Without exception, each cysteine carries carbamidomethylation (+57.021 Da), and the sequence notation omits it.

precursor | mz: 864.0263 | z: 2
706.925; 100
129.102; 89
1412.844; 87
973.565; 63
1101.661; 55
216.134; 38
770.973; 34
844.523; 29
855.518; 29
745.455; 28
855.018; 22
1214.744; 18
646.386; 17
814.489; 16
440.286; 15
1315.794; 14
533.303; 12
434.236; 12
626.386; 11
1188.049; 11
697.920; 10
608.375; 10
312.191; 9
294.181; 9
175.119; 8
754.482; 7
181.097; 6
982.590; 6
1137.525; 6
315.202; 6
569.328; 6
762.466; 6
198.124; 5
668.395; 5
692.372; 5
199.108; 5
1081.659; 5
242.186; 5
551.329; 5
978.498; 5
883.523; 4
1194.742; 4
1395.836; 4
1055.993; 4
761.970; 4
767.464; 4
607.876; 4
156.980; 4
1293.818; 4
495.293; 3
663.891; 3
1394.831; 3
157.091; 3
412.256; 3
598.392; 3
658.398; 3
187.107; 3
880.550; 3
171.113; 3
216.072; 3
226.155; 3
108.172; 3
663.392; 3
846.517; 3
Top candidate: VSKPTLKEVVIVSATR
Match confidence: near certain
Mods: none
Calculated mass: 1726.0353 Da
Backbone bonds with an ion: 13 of 15
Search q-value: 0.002
Residues the ladder does not order: S13-T15
Assigned peaks: PT-CO internal (171.113), y1 (175.119), PT-H2O internal (181.097), b2 (187.107), SK-H2O internal (198.124), PT internal (199.108), SK internal (216.134), KP internal (226.155), LK internal (242.186), PTL-H2O internal (294.181), PTL internal (312.191), b3 (315.202), b4 (412.256), y4 (434.236), KPTL internal (440.286), b5-H2O (495.293), y5 (533.303), y10++ (551.329), PTLKE internal (569.328), a6 (598.392), y11++ (607.876), b6-H2O (608.375), b6 (626.386), y6 (646.386), y12++ (658.398), PTLKEV internal (668.395), y13-H2O++ (697.920), y13++ (706.925), y7 (745.455), b7 (754.482), y14-H2O++ (761.970), y14-NH3++ (762.466), y14++ (770.973), y15++ (814.489), y8 (844.523), parent-H2O++ (855.018), parent-NH3++ (855.518), b8 (883.523), y9 (973.565), b9 (982.590), b10 (1081.659), y10 (1101.661), b11 (1194.742), y11 (1214.744), b12 (1293.818), y12 (1315.794), y13-H2O (1394.831), y13-H2O M+1 (1395.836), y13 (1412.844)

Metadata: Organism: Homo sapiens. The sample: material: right atrium biopsy; clinical group: mitral valve regurgitation; fraction: 5. The protease used was trypsin. Fragmentation was carried out by HCD, with Q Exactive as the instrument.